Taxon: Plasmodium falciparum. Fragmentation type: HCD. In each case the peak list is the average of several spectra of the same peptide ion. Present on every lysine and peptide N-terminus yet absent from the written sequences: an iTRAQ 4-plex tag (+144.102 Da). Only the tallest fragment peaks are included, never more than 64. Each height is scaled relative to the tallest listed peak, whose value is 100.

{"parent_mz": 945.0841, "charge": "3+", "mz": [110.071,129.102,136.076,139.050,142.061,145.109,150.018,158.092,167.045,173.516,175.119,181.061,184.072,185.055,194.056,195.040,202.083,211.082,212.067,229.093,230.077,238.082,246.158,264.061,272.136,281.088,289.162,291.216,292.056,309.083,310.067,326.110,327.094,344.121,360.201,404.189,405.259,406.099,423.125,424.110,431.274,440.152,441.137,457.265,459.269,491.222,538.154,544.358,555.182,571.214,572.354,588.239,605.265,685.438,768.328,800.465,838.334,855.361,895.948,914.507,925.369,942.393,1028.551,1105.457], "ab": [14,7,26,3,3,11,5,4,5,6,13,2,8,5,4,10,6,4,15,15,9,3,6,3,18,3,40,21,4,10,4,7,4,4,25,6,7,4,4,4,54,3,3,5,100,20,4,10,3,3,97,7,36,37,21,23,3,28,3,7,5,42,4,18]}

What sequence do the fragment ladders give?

The 3+ precursor at m/z 945.0841 corresponds to a neutral mass of 2832.230 Da.

Reading from the C-terminal end, the y series starts at water plus a proton (19.018):
y1 175.119: +156.101 = R
y2 289.162: +114.043 = N
y3 404.189: +115.027 = D
y4 491.222: +87.033 = S
y5 605.265: +114.043 = N
y6 768.328: +163.063 = Y
y7 855.361: +87.033 = S
y8 942.393: +87.032 = S
y9 1105.457: +163.064 = Y
Final y -> MH+: 1727.78 = a gap, left open

From a start of one proton (1.007), the b ions read from the N-terminal end:
b1 246.158: +245.151 = T with the terminal +144.10
b2 360.201: +114.043 = N
b3 459.269: +99.068 = V
b4 572.354: +113.085 = L/I
b5 685.438: +113.084 = L/I
b6 800.465: +115.027 = D
b7 914.507: +114.042 = N
b8 1028.551: +114.044 = N

b 1028.551 plus y 1105.457 differs from the neutral mass plus two protons by 700.24 = a gap, left open

Sequence with mass gaps: TNVLLDNN[700.24]YSSYNSDNR. Each L may be isoleucine.

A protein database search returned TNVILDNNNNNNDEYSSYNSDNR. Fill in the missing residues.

Gap 700.24 -> NNNNDE (700.241)
Total: 2832.230 Da calculated, 2832.230 Da from the precursor.

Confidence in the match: almost certain
Labelled peaks: 136.076 is Y immonium, 145.109 is tag ion, 158.092 is y1-NH3, 175.119 is y1, 184.072 is int NS-H2O, 202.083 is int NS, 229.093 is int NN, 230.077 is int DN, 246.158 is b1, 272.136 is y2-NH3, 289.162 is y2, 344.121 is int DNN, 360.201 is b2, 404.189 is y3, 431.274 is a3, 459.269 is b3, 491.222 is y4, 544.358 is a4, 572.354 is b4, 588.239 is y5-NH3, 605.265 is y5, 685.438 is b5, 768.328 is y6, 800.465 is b6, 838.334 is y7-NH3, 855.361 is y7, 914.507 is b7, 925.369 is y8-NH3, 942.393 is y8, 1028.551 is b8, 1105.457 is y9